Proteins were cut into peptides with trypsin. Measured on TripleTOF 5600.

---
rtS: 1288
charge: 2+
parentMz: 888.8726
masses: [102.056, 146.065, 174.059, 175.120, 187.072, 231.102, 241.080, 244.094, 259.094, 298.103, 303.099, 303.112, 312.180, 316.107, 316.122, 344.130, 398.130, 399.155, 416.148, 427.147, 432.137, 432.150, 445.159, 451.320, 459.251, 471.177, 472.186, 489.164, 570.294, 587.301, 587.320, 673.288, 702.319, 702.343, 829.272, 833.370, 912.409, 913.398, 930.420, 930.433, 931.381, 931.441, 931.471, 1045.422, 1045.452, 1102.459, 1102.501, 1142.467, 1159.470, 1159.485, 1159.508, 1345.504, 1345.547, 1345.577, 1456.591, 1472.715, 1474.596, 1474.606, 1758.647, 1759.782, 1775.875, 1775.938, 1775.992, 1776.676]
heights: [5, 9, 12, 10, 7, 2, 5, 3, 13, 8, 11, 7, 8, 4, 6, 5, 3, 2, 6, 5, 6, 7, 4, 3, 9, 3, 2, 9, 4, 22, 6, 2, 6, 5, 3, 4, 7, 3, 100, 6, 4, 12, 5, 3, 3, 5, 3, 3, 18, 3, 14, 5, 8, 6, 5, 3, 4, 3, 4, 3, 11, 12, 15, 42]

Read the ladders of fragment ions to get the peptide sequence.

Neutral precursor mass: 1775.731 Da, from m/z 888.8726 at charge 2+.

We read the y series from the C-terminus, starting from water plus a proton (19.018):
y1 175.120: +156.102 = R
y2 312.180: +137.060 = H
y3 459.251: +147.071 = F
y4 587.301: +128.050 = Q
y5 702.343: +115.042 = D
y6 833.370: +131.027 = M
y7 930.420: +97.050 = P
y8 1045.452: +115.032 = D
y9 1102.459: +57.007 = G
y10 1159.485: +57.026 = G
y? 1345.547: +186.062 = tentatively W, or A + D, or E + G, order unknown
y? 1474.606: +129.059 = E
MH+ exceeds the last y ion by 302.13, corresponding to an unread stretch

b series from the N-terminal end, starting value H+ (1.007):
b1 174.059: +173.052 = M with the terminal +42.01
b2 303.099: +129.040 = E
b3 432.150: +129.051 = E
b4 489.164: +57.014 = G

Joining the ladders at b 489.164 and y 1159.485: 129.10 = E

The assignment is (+42.01)-MEEGEGGDPMDQFHR, and calculation gives its mass as 1775.688 Da.

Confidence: very high
Peaks accounted for: 930.420 y7; 587.301 y4; 259.094 int EE; 174.059 b1; 303.099 b2; 175.120 y1; 489.164 b4; 146.065 a1; 459.251 y3; 1345.547 y12; 312.180 y2; 187.072 int EG; 432.150 b3; 912.409 y7-H2O; 344.130 int DPM; 702.343 y5; 102.056 imm(E); 1456.591 y13-H2O; 1102.459 y9; 241.080 int EE-H2O; 445.159 int EEGE; 833.370 y6; 1045.452 y8; 1159.485 y10; 1474.606 y13; 829.272 b8-H2O; 913.398 y7-NH3; 1142.467 y10-NH3; 244.094 int DQ; 472.186 int PMDQ; 673.288 y12 2+